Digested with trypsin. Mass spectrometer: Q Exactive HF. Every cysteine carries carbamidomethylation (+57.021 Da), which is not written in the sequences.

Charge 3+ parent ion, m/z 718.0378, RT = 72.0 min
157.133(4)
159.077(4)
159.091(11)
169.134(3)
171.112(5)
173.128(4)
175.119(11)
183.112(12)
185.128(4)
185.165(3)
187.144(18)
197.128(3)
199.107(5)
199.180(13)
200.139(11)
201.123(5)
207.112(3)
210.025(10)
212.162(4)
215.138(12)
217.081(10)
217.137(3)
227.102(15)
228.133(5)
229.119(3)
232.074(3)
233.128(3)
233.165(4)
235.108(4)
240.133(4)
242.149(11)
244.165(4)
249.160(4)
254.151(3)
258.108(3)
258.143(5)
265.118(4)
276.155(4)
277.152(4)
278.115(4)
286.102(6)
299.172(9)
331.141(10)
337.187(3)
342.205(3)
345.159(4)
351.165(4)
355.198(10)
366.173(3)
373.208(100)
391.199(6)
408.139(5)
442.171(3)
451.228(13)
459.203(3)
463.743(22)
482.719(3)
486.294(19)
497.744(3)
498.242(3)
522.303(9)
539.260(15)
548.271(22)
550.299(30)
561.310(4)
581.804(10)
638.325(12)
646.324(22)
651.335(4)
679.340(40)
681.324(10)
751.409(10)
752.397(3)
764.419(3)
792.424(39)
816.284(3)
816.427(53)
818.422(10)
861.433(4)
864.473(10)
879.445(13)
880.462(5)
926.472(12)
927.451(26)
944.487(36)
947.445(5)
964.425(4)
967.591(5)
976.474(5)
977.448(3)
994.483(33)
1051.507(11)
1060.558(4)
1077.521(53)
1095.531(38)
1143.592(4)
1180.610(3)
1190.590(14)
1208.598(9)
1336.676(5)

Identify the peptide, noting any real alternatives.
LAEHVELSDTIQVACLPEK
Probability correct: 0.99
Also possible: none

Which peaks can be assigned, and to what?
373.21 [y3]; 816.43 [y7]; 1077.52 [b10-H2O]; 679.34 [b6]; 792.42 [b7]; 1095.53 [b10]; 944.49 [y8]; 994.48 [b9]; 550.30 [b5]; 927.45 [y8-NH3]; 646.32 [y5]; 463.74 [y8-H2O 2+]; 548.27 [b10 2+]; 486.29 [y4]; 187.14 [TI-CO internal]; 539.26 [b10-H2O 2+]; 227.10 [PE internal]; 451.23 [b4]; 215.14 [TI internal]; 926.47 [y8-H2O]; 183.11 [LS-H2O internal]; 242.15 [IQ internal]; 200.14 [QV-CO internal]; 217.08 [DT internal]; 331.14 [VAC internal]; 355.20 [y3-H2O]; 522.30 [a5]; 299.17 [QVA internal]; 201.12 [LS internal]; 171.11 [VA internal]; 976.47 [b9-H2O]; 1336.68 [b12]; 258.14 [y2-H2O]; 199.11 [PE-CO internal]; 228.13 [QV internal]; 185.13 [b2]; 157.13 [a2]; 276.16 [y2]; 173.13 [LS-CO internal]; 345.16 [ACL internal]; 459.20 [QVAC internal]; 232.07 [AC internal]; 197.13 [TI-H2O internal]; 229.12 [VE internal]; 498.24 [b9 2+ isotope]; 497.74 [b9 2+]

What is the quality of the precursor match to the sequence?
m/z calculated: 718.0367. Resulting error: +1.6 ppm.

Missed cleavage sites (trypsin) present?
Count: 0.

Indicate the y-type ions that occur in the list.
y2, y3, y4, y5, y7 and y8.